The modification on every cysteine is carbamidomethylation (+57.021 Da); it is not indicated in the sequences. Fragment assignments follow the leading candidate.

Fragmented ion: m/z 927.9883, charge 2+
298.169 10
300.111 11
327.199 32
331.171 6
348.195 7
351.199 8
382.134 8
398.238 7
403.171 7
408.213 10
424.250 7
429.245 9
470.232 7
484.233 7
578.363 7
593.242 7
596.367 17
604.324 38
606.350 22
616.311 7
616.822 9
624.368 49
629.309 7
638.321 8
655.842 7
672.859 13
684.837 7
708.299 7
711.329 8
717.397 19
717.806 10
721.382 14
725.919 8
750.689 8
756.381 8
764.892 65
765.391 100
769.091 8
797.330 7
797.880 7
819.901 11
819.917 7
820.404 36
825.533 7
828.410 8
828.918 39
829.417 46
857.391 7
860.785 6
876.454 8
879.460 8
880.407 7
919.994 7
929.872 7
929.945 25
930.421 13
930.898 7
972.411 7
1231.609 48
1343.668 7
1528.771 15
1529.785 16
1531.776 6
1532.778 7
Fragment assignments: 765.391 (y(14)++ isotope), 764.892 (y(14)++), 624.368 (b(6)), 1231.609 (y(11)), 829.417 (y(15)++ isotope), 828.918 (y(15)++), 604.324 (y(5)), 820.404 (y(15)-NH3++), 327.199 (b(3)), 606.350 (b(6)-H2O), 1529.785 (y(14) isotope), 1528.771 (y(14)), 672.859 (y(12)++), 756.381 (y(14)-NH3++), 819.917 (y(15)-H2O++), 424.250 (b(4)), 616.311 (y(11)++)
Candidates, best first: {"VVQPSLPDSNTITQDLK": "90%"}
PTMs: none | Molecular formula: C80H135N21O29 | Theoretical neutral mass: 1853.9735 Da | Error: -6.1 ppm | Bonds covered: 6 of 16 | Neutral mass: 1853.962 Da

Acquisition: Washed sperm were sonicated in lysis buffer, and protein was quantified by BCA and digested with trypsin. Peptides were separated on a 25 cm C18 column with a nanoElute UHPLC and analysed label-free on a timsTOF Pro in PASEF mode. The sample: organism: Macaca fascicularis; material: sperm. enzyme=trypsin. Acquired on timsTOF Pro.